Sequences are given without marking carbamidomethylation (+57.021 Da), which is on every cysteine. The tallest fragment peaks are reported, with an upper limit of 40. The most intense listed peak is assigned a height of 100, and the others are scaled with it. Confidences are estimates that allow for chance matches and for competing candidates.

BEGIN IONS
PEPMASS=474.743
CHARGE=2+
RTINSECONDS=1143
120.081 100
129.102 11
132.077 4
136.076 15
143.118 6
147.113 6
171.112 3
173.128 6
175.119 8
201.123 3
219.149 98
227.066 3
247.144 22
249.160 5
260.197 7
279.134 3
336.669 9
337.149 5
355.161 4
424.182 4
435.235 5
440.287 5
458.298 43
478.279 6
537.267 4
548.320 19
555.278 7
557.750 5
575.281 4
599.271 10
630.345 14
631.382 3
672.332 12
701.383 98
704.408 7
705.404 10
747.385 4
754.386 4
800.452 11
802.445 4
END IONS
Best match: EDGVIRPY [0.80]
Neutral mass: 947.471 Da
Fragment assignments: {"y4": 548.320, "Imm-Y": 136.076, "y6": 704.408, "y3": 435.235, "y2": 279.134, "b2-H2O": 227.066}

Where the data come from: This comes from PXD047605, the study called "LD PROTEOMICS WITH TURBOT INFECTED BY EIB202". Taxonomy: Scophthalmus maximus. Experimental condition: material: liver lipid droplets; time: 48 hours post-injection; treatment: PBS injection (control). Proteolysis was carried out with trypsin. Data were collected with HCD fragmentation on Q Exactive HF.